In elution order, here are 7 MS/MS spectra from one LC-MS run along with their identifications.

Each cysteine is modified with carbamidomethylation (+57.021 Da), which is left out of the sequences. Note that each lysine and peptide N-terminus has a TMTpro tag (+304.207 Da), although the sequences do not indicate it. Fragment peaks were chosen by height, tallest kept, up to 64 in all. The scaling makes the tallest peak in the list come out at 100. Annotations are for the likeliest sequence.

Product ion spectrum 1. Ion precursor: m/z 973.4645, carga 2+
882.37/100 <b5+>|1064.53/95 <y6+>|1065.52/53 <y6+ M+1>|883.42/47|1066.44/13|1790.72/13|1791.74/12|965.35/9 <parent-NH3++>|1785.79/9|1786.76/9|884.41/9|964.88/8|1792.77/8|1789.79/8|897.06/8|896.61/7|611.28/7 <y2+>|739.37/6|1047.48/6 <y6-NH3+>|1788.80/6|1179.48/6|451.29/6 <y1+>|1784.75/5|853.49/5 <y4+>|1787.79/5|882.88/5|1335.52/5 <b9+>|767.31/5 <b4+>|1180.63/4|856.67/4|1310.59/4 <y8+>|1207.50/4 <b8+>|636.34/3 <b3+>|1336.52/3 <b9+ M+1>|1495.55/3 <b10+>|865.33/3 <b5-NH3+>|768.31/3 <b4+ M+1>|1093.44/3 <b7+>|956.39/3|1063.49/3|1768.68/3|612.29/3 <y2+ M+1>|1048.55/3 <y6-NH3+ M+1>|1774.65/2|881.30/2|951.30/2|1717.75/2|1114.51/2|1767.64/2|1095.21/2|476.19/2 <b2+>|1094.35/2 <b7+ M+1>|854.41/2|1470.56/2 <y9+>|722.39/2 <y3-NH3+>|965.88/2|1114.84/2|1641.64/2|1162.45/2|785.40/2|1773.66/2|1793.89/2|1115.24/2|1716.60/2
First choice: GNCMDPNNQCK
ID confidence: almost certain, 99%
Other contenders: none
Formula: C65[13C]14H130N20[15N]4O26S3
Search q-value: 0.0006
Precursor neutral mass: 1944.914 Da

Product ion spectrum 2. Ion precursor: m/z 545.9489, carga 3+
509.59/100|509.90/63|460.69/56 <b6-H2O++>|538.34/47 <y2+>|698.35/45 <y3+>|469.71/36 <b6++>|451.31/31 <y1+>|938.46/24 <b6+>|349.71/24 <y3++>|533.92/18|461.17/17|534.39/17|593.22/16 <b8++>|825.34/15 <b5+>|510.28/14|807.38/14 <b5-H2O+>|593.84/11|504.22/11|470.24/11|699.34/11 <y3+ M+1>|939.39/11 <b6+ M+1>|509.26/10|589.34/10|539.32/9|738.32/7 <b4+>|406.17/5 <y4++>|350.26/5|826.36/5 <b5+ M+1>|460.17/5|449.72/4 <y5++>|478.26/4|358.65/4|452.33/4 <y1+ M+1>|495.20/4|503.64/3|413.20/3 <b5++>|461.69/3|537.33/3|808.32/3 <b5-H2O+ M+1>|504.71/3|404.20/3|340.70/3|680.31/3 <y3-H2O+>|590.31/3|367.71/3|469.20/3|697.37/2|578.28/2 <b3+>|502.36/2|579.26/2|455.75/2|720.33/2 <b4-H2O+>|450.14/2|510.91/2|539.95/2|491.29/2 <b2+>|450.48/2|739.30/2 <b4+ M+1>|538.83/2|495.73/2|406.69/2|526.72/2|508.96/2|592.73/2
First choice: GESCSLCSK
ID confidence: almost certain, 99%
Other contenders: none
Formula: C54[13C]14H116N14[15N]4O23S2
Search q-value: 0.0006
Precursor neutral mass: 1634.825 Da

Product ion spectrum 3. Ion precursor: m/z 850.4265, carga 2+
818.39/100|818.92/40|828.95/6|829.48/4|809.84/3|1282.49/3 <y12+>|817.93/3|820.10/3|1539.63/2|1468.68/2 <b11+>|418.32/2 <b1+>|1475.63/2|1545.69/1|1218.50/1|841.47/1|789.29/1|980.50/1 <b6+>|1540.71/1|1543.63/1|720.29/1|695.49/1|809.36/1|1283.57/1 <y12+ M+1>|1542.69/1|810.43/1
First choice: LTNTM[+15.9949]VCAGAEGR
ID confidence: highly likely, 90%
Other contenders: none
Formula: C62[13C]7H119N19[15N]2O24S2
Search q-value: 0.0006
Precursor neutral mass: 1698.838 Da

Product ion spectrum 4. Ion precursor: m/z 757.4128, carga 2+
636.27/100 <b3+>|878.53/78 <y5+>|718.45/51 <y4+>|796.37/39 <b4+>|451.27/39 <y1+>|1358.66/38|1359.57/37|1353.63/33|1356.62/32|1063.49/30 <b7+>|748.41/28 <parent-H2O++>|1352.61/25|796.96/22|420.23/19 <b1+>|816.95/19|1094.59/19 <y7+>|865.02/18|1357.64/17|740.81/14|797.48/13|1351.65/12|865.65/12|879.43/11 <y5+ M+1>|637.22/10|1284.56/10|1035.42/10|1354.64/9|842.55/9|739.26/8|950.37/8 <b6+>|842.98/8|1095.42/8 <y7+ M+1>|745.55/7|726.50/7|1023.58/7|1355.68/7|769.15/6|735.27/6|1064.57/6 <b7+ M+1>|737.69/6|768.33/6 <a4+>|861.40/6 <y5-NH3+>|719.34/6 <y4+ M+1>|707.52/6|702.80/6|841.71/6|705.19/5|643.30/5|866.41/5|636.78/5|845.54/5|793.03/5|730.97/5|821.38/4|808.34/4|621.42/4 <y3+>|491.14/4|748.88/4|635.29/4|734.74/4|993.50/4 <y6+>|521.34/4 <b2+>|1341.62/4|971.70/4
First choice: DTDCPGIK
ID confidence: almost certain, 99%
Other contenders: none
Formula: C52[13C]14H110N12[15N]4O21S
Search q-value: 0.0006
Precursor neutral mass: 1512.811 Da

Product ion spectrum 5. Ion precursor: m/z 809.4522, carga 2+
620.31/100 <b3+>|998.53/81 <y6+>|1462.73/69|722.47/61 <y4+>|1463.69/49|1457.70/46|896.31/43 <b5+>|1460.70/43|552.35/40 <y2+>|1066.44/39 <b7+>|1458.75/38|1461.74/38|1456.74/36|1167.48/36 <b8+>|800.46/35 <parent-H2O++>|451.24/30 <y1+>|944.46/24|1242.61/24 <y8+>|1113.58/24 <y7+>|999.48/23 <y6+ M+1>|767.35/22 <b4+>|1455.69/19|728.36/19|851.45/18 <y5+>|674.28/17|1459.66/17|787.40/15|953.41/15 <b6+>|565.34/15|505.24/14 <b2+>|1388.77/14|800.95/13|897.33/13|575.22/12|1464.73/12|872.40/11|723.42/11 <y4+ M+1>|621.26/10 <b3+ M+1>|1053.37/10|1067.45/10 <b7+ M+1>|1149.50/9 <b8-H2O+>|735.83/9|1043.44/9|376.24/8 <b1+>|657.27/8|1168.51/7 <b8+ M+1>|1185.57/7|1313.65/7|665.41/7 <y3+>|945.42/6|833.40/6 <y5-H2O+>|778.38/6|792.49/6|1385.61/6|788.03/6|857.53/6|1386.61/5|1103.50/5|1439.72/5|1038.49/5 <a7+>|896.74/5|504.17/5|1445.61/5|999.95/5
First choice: AEDFEGLTK
ID confidence: almost certain, 99%
Other contenders: none
Formula: C60[13C]14H118N12[15N]4O23
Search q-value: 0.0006
Precursor neutral mass: 1616.890 Da

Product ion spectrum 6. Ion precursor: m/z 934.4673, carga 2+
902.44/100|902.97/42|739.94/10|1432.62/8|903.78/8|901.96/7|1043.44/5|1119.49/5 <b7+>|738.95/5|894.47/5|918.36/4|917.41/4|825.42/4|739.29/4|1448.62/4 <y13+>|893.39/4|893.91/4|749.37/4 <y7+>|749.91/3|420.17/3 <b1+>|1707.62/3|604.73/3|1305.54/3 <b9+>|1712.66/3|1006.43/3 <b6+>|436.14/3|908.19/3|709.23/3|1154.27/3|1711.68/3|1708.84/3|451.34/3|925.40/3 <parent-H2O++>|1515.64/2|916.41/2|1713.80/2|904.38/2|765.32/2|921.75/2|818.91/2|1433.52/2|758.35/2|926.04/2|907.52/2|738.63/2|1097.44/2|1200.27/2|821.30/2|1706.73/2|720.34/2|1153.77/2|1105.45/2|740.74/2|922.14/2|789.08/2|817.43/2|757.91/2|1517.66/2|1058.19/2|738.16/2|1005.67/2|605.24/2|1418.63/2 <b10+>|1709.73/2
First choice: DQNTGWIGELGAM[+15.9949]R
ID confidence: highly likely, 90%
Other contenders: none
Formula: C73[13C]7H127N21[15N]2O26S
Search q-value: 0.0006
Precursor neutral mass: 1866.920 Da

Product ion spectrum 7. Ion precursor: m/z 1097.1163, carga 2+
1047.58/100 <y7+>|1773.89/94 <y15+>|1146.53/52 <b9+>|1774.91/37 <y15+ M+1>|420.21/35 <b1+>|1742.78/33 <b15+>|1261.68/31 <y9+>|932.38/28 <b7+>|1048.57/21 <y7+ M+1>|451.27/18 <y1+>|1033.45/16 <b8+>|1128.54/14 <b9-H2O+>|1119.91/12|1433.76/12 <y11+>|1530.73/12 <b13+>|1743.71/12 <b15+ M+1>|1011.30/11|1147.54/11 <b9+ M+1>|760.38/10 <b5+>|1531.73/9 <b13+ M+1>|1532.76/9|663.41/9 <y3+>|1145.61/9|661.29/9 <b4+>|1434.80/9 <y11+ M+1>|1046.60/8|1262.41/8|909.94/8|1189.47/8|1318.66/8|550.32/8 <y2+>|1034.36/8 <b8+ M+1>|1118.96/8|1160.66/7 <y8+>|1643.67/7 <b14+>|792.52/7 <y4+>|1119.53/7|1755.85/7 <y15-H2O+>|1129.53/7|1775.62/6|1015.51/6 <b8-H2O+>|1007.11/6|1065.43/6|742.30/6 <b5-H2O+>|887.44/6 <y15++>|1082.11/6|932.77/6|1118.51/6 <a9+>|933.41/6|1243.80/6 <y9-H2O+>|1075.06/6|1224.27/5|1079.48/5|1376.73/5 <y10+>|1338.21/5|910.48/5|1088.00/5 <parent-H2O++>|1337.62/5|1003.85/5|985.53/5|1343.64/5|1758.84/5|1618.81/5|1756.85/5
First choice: DPGSVGDTIPSAELVK
ID confidence: almost certain, 99%
Other contenders: none
Formula: C84[13C]14H163N19[15N]4O32
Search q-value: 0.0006
Precursor neutral mass: 2192.218 Da

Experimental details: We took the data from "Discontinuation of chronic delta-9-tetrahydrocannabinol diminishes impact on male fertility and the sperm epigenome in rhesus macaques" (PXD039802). This one is from Macaca mulatta. Sample details: run type: fraction series; material: seminal fluid; mixed conditions: pre-THC, moderate THC, heavy THC and post-discontinuation samples plus pooled reference. Cleaved with trypsin. The mass spectrometer used for acquisition was Orbitrap Fusion. Fragments were measured at unit resolution, so match them within 0.5 m/z.